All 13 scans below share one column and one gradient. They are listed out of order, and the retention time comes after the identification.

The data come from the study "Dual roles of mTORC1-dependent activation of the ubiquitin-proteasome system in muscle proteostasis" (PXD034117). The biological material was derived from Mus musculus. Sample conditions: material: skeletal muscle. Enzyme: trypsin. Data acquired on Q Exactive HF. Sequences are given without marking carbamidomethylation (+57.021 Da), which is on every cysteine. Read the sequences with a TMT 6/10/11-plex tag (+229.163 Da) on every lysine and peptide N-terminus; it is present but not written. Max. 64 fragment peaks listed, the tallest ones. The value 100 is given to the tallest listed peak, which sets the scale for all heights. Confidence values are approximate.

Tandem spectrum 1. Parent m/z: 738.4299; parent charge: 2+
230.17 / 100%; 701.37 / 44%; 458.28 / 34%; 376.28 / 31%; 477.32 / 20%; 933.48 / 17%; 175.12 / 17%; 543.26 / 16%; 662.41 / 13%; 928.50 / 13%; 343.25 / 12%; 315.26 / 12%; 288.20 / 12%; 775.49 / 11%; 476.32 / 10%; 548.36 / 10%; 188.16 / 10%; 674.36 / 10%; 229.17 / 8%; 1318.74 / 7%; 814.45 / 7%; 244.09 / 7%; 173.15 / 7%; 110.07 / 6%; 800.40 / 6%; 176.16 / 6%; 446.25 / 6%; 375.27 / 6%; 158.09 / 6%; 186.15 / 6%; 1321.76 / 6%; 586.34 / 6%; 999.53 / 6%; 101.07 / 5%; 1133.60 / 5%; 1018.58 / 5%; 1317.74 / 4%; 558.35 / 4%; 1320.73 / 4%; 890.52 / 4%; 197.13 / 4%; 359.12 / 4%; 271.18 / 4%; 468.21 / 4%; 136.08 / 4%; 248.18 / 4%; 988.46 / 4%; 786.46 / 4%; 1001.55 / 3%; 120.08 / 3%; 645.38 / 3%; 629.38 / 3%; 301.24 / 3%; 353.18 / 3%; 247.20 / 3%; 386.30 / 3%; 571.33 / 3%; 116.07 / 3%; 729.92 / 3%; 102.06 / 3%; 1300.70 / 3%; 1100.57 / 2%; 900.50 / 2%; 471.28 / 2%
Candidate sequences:
  LDQDINATK | 99%
Fragment assignments:
376.28  y1
477.32  y2
548.36  y3
662.41  y4
775.49  y5
890.52  y6
1018.58  y7
1133.60  y8
343.25  b1
458.28  b2
586.34  b3
701.37  b4
814.45  b5
928.50  b6
999.53  b7
1100.57  b8
645.38  y4-NH3
1001.55  y7-NH3
315.26  a1
558.35  a3
786.46  a5
900.50  a6
729.92  parent-NH3^2+
244.09  internal DQ
359.12  internal DQD
101.07  immonium Q
230.17  intact tag
Recorded at 44.2 min

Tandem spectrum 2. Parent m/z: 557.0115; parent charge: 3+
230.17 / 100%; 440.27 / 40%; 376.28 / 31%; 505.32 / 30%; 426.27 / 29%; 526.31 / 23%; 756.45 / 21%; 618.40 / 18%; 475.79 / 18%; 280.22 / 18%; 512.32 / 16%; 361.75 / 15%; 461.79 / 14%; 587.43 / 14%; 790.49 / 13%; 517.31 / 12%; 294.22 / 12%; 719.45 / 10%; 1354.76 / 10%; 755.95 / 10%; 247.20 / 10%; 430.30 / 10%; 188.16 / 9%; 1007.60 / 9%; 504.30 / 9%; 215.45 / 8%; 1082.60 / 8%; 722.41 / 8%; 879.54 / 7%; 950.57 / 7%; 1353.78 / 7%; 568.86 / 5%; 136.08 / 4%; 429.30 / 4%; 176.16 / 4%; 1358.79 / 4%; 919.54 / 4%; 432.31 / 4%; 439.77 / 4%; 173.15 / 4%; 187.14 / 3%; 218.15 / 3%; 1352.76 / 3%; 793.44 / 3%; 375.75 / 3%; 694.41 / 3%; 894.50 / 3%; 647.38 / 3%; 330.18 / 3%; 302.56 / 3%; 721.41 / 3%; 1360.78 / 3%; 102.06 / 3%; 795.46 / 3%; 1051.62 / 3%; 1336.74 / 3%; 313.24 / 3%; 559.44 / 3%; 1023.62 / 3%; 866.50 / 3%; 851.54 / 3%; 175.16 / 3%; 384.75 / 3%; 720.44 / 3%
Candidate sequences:
  KYEATLEK | 99%
Fragment assignments:
376.28  y1
505.32  y2
618.40  y3
719.45  y4
790.49  y5
919.54  y6
1082.60  y7
587.43  b1
294.22  b1^2+
375.75  b2^2+
879.54  b3
440.27  b3^2+
950.57  b4
475.79  b4^2+
1051.62  b5
526.31  b5^2+
647.38  b7^2+
517.31  b5-H2O^2+
559.44  a1
851.54  a3
1023.62  a5
102.06  immonium E
136.08  immonium Y
230.17  intact tag
Recorded at 36.0 min

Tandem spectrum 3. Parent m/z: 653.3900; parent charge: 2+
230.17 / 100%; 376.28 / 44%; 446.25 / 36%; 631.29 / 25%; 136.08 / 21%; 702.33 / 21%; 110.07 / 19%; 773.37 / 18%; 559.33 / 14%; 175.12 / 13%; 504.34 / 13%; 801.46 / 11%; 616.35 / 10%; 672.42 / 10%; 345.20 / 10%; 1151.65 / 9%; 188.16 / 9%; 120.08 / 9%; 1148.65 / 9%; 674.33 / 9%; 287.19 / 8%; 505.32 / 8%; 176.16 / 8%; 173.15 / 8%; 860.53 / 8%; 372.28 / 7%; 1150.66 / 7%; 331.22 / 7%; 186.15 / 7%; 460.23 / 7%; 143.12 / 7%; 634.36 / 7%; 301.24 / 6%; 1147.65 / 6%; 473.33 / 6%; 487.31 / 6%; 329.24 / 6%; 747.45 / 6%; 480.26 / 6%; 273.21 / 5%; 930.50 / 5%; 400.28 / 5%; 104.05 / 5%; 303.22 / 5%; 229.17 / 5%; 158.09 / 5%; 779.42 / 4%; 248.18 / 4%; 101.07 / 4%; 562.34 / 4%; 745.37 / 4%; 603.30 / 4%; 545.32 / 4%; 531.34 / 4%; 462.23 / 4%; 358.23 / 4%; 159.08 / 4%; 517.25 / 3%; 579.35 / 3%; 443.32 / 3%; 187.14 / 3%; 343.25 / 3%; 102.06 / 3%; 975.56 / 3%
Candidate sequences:
  TDLLEEK | 98%
Fragment assignments:
376.28  y1
505.32  y2
634.36  y3
747.45  y4
860.53  y5
975.56  y6
331.22  b1
446.25  b2
559.33  b3
672.42  b4
801.46  b5
930.50  b6
487.31  y2-H2O
616.35  y3-H2O
303.22  a1
531.34  a3
102.06  immonium E
230.17  intact tag
Recorded at 46.2 min

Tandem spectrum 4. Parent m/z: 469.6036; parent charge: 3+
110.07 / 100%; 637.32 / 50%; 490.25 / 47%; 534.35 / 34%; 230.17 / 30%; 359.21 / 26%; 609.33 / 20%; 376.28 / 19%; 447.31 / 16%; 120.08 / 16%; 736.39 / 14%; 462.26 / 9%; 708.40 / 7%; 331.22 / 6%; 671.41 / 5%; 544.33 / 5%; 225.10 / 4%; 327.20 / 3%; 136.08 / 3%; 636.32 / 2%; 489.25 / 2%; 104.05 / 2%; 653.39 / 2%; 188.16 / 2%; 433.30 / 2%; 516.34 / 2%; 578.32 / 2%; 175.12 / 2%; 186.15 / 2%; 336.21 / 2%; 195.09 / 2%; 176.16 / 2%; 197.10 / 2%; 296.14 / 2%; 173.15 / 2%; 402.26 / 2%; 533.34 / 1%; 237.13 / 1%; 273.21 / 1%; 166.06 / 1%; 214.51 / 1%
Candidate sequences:
  EMFVHSAK | 99%
Fragment assignments:
376.28  y1
447.31  y2
534.35  y3
671.41  y4
336.21  y4^2+
359.21  b1
490.25  b2
637.32  b3
736.39  b4
516.34  y3-H2O
653.39  y4-H2O
327.20  y4-H2O^2+
331.22  a1
462.26  a2
609.33  a3
708.40  a4
197.10  internal HS-CO
225.10  internal HS
237.13  internal VH
296.14  internal HSA
104.05  immonium M
110.07  immonium H
120.08  immonium F
230.17  intact tag
Recorded at 33.2 min

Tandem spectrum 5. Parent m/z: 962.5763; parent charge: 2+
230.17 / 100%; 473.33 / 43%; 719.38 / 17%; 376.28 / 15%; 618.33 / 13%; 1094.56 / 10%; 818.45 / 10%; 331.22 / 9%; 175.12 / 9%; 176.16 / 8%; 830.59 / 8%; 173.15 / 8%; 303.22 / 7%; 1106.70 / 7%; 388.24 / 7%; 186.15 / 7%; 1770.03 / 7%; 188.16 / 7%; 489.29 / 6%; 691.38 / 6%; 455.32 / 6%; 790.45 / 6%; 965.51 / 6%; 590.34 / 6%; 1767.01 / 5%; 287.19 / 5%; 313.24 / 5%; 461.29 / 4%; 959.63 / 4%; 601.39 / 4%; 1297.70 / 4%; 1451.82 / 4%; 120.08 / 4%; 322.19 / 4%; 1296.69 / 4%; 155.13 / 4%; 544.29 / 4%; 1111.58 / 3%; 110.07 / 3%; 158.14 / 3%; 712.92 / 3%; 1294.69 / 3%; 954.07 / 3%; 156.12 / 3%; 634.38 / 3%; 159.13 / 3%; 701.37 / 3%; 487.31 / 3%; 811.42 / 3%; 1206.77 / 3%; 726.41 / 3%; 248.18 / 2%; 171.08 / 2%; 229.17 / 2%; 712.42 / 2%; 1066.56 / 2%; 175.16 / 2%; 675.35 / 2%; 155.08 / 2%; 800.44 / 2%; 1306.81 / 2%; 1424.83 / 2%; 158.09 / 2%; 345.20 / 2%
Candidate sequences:
  TGTETVFEKPK | 99%
Fragment assignments:
376.28  y1
473.33  y2
830.59  y3
959.63  y4
1106.70  y5
1306.81  y7
331.22  b1
388.24  b2
489.29  b3
618.33  b4
719.38  b5
818.45  b6
965.51  b7
1094.56  b8
1451.82  b9
726.41  b9^2+
455.32  y2-H2O
701.37  b5-H2O
800.44  b6-H2O
303.22  a1
461.29  a3
590.34  a4
691.38  a5
790.45  a6
1066.56  a8
487.31  internal EK
634.38  internal FEK
120.08  immonium F
230.17  intact tag
Recorded at 41.5 min

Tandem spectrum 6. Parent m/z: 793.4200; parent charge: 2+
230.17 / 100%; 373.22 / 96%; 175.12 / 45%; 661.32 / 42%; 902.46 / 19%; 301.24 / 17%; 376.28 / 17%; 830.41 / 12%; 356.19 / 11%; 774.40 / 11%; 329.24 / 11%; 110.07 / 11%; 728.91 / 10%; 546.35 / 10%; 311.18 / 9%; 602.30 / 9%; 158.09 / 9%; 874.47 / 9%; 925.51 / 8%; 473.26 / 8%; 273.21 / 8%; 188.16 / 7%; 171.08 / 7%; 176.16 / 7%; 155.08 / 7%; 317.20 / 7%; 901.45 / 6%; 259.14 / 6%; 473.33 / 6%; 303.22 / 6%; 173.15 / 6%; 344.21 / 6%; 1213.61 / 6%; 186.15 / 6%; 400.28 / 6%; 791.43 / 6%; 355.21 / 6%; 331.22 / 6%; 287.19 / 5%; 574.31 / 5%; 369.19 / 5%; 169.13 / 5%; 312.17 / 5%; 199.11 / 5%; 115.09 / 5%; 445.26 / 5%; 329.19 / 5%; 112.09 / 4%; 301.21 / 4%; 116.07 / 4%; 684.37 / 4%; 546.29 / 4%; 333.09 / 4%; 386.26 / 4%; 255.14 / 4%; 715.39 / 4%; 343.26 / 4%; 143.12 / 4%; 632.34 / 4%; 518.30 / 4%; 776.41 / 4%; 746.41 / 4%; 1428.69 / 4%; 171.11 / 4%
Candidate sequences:
  VGCDLQPVDPTR | 99%
Fragment assignments:
175.12  y1
373.22  y3
684.37  y6
925.51  y8
329.24  b1
386.26  b2
546.29  b3
661.32  b4
774.40  b5
902.46  b6
1213.61  b9
158.09  y1-NH3
259.14  y2-NH3
355.21  y3-H2O
356.19  y3-NH3
301.24  a1
518.30  a3
874.47  a6
171.11  internal PT-CO
199.11  internal PT
333.09  internal GCD
112.09  immonium R-NH3
230.17  intact tag
Recorded at 40.8 min

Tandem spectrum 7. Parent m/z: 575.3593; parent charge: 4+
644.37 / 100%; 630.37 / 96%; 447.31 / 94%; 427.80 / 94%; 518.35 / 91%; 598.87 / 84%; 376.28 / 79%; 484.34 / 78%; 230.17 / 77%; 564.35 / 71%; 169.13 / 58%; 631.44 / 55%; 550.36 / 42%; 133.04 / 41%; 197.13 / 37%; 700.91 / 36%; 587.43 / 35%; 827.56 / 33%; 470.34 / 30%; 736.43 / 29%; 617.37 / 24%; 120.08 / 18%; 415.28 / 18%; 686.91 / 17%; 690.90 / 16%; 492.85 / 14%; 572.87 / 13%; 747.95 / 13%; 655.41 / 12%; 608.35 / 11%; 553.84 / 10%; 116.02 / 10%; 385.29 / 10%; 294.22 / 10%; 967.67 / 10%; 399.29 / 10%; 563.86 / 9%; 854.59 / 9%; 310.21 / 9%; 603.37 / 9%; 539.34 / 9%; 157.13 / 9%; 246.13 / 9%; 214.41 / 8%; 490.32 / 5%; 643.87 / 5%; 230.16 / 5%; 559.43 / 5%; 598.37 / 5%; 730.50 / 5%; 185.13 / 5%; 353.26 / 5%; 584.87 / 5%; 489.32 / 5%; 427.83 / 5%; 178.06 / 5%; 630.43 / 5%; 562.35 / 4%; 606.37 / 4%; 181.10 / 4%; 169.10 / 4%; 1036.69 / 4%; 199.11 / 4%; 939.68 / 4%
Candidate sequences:
  KPIGLCCIAPVLAAK | 99%
Fragment assignments:
376.28  y1
447.31  y2
518.35  y3
631.44  y4
730.50  y5
827.56  y6
587.43  b1
294.22  b1^2+
399.29  b3^2+
854.59  b4
427.80  b4^2+
967.67  b5
484.34  b5^2+
564.35  b6^2+
644.37  b7^2+
700.91  b8^2+
736.43  b9^2+
559.43  a1
939.68  a5
157.13  internal IA-CO
169.10  internal AP
169.13  internal PV-CO
185.13  internal IA
197.13  internal PV
310.21  internal PVL
133.04  immonium C(cam)
230.17  intact tag
Recorded at 72.4 min

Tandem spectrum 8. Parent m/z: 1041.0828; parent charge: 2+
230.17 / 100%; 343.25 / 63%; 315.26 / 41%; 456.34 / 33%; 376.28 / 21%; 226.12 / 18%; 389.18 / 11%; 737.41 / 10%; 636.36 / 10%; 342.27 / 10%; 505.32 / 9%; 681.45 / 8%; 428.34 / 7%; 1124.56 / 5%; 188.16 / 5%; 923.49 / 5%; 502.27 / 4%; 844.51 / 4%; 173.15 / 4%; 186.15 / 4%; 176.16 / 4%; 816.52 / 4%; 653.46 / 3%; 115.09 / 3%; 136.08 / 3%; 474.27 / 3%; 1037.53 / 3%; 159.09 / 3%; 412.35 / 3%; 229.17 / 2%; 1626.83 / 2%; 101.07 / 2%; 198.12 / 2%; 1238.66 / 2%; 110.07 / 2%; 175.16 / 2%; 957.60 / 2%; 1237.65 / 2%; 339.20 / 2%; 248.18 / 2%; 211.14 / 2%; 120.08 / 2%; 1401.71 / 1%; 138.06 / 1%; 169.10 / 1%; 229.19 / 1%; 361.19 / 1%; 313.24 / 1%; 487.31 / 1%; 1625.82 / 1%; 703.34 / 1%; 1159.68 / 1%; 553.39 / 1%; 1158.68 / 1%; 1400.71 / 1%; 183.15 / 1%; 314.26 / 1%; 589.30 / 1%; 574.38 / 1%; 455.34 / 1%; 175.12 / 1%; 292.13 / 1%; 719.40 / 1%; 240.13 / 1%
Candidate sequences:
  ILPQYLSNWTMEK | 99%
Fragment assignments:
376.28  y1
505.32  y2
636.36  y3
737.41  y4
923.49  y5
1037.53  y6
1124.56  y7
1237.65  y8
1400.71  y9
1625.82  y11
343.25  b1
456.34  b2
553.39  b3
681.45  b4
844.51  b5
957.60  b6
1158.68  b8
487.31  y2-H2O
719.40  y4-H2O
315.26  a1
428.34  a2
653.46  a4
816.52  a5
183.15  internal LP-CO
198.12  internal PQ-CO
211.14  internal LP
226.12  internal PQ
292.13  internal QY
339.20  internal LPQ
389.18  internal PQY
502.27  internal LPQY
589.30  internal PQYLS
703.34  internal PQYLSN
101.07  immonium Q
136.08  immonium Y
159.09  immonium W
230.17  intact tag
1159.68  b8 M+1
1238.66  y8 M+1
1401.71  y9 M+1
1626.83  y11 M+1
Recorded at 86.2 min

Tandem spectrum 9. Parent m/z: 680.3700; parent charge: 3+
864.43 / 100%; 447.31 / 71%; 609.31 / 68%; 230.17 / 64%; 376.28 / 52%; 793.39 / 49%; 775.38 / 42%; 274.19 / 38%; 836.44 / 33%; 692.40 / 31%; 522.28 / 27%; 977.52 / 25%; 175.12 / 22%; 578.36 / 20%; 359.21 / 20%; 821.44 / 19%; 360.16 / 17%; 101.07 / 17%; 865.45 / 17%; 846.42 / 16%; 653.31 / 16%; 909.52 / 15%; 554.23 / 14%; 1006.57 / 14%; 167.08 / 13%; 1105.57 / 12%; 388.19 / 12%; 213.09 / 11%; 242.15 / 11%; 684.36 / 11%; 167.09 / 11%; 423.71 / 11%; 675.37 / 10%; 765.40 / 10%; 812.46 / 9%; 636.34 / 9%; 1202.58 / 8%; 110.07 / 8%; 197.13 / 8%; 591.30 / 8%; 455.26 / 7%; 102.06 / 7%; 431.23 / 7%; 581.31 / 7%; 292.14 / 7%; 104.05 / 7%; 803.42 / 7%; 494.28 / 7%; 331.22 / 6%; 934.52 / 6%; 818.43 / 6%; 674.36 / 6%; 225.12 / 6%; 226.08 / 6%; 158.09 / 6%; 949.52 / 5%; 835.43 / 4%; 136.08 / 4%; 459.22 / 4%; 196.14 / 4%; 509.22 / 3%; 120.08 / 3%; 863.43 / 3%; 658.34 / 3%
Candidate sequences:
  EYSPSALQLENMAK | 99%
Fragment assignments:
376.28  y1
447.31  y2
578.36  y3
692.40  y4
821.44  y5
934.52  y6
359.21  b1
522.28  b2
609.31  b3
793.39  b5
864.43  b6
977.52  b7
1105.57  b8
675.37  y4-NH3
803.42  y5-H2O
591.30  b3-H2O
775.38  b5-H2O
846.42  b6-H2O
331.22  a1
494.28  a2
581.31  a3
765.40  a5
836.44  a6
949.52  a7
674.36  parent-H2O^3+
242.15  internal LQ
101.07  immonium Q
102.06  immonium E
104.05  immonium M
136.08  immonium Y
230.17  intact tag
Recorded at 62.6 min

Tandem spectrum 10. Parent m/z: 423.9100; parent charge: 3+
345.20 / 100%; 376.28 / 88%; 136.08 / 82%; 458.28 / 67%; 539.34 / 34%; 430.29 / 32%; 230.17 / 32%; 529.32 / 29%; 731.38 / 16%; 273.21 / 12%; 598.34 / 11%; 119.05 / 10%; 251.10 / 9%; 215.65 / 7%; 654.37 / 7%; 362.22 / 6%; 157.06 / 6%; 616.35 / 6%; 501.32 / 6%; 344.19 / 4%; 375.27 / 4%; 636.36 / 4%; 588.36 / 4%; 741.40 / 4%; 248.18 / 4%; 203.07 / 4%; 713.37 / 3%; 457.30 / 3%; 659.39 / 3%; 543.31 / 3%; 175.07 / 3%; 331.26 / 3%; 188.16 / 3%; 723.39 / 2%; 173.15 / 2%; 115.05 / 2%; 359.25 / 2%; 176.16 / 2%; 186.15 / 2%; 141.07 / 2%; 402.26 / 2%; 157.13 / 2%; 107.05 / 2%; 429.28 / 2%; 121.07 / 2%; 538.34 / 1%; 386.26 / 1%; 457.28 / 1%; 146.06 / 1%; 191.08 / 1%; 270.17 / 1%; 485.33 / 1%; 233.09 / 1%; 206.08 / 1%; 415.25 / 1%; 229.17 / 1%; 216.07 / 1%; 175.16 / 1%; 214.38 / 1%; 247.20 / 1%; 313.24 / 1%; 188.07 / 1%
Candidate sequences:
  DIASDYK | 99%
Fragment assignments:
376.28  y1
539.34  y2
270.17  y2^2+
654.37  y3
741.40  y4
345.20  b1
458.28  b2
529.32  b3
616.35  b4
731.38  b5
359.25  y1-NH3
636.36  y3-H2O
723.39  y4-H2O
598.34  b4-H2O
713.37  b5-H2O
430.29  a2
501.32  a3
588.36  a4
175.07  internal SD-CO
203.07  internal SD
136.08  immonium Y
230.17  intact tag
Recorded at 33.9 min

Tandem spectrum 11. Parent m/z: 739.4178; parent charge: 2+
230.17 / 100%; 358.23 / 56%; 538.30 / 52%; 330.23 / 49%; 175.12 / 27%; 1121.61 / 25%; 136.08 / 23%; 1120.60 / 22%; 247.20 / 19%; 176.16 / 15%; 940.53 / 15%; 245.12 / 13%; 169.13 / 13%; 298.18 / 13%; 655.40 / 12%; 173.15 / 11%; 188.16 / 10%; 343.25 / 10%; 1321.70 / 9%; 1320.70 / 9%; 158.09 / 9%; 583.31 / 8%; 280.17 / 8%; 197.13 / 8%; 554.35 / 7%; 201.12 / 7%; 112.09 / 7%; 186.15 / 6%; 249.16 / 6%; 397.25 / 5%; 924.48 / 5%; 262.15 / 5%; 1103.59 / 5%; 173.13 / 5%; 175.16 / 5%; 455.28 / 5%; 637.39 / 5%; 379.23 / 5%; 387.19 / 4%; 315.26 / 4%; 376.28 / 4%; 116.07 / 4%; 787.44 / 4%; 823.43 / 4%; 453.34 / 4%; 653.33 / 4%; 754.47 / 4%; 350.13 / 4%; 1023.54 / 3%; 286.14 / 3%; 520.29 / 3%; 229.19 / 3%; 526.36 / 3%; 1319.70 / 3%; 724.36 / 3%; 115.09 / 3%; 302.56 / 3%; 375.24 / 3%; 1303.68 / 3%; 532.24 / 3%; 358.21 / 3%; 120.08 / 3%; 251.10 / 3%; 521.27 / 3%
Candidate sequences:
  QPVTVADYISR | 99%
Fragment assignments:
175.12  y1
262.15  y2
375.24  y3
538.30  y4
653.33  y5
724.36  y6
823.43  y7
924.48  y8
1023.54  y9
1120.60  y10
358.23  b1
455.28  b2
554.35  b3
655.40  b4
754.47  b5
940.53  b7
1103.59  b8
158.09  y1-NH3
245.12  y2-NH3
358.21  y3-NH3
520.29  y4-H2O
521.27  y4-NH3
637.39  b4-H2O
330.23  a1
526.36  a3
169.13  internal PV-CO
173.13  internal VT-CO
197.13  internal PV
201.12  internal VT
280.17  internal PVT-H2O
286.14  internal VAD
298.18  internal PVT
350.13  internal ADY
387.19  internal TVAD
397.25  internal PVTV
583.31  internal PVTVAD
112.09  immonium R-NH3
136.08  immonium Y
230.17  intact tag
1121.61  y10 M+1
Recorded at 50.0 min

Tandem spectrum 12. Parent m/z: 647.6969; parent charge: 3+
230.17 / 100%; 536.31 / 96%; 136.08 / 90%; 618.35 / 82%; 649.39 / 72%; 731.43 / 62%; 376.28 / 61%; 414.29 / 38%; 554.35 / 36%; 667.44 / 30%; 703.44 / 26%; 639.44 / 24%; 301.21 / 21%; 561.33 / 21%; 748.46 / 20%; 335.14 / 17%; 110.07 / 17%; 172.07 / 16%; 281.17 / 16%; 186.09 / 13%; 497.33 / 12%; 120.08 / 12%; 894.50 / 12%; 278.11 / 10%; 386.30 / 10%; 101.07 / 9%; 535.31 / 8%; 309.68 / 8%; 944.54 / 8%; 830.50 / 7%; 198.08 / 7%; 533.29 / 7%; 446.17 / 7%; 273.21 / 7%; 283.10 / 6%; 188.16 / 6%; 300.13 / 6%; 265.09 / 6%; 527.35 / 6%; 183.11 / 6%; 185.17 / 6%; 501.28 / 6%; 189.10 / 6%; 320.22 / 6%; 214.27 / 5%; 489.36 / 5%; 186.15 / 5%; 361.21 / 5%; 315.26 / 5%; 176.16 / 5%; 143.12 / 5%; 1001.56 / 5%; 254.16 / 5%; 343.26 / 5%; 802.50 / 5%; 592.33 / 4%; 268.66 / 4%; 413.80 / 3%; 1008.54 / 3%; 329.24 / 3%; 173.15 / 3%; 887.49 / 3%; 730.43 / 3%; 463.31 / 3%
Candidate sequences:
  ALM(+15.99)GLYNGQVLCK | 99%
Fragment assignments:
376.28  y1
536.31  y2
268.66  y2^2+
649.39  y3
748.46  y4
301.21  b1
414.29  b2
561.33  b3
618.35  b4
731.43  b5
894.50  b6
1008.54  b7
497.33  b3-CH4SO
554.35  b4-CH4SO
667.44  b5-CH4SO
830.50  b6-CH4SO
944.54  b7-CH4SO
1001.56  b8-CH4SO
273.21  a1
386.30  a2
703.44  a5
172.07  internal NG
186.09  internal GQ
278.11  internal YN
300.13  internal NGQ
335.14  internal YNG
101.07  immonium Q
136.08  immonium Y
230.17  intact tag
Recorded at 61.0 min

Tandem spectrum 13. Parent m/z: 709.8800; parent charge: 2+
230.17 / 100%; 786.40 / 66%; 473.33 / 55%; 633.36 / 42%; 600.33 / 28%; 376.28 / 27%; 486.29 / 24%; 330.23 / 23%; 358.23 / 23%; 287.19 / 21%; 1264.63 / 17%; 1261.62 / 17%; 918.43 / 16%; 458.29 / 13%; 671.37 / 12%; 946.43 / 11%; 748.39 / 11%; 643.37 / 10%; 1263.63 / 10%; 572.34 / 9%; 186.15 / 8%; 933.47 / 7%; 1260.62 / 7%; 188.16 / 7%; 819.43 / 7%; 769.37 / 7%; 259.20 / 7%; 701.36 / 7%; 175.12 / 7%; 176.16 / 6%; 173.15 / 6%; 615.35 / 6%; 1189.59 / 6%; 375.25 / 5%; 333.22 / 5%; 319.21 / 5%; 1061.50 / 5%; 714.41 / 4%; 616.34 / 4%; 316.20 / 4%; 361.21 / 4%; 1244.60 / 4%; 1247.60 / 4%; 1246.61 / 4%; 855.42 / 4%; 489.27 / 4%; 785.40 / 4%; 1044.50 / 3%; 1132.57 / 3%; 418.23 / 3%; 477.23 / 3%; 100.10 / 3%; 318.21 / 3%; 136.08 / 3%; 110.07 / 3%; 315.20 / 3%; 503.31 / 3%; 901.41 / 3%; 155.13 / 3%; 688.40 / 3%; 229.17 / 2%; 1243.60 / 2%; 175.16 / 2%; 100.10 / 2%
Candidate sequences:
  GAQNADCPK | 99%
Fragment assignments:
376.28  y1
473.33  y2
633.36  y3
748.39  y4
819.43  y5
933.47  y6
1132.57  y8
287.19  b1
358.23  b2
486.29  b3
600.33  b4
671.37  b5
786.40  b6
946.43  b7
615.35  y3-H2O
616.34  y3-NH3
1044.50  y7-NH3
769.37  b6-NH3
259.20  a1
330.23  a2
458.29  a3
572.34  a4
643.37  a5
918.43  a7
701.36  parent-NH3^2+
230.17  intact tag
Recorded at 19.8 min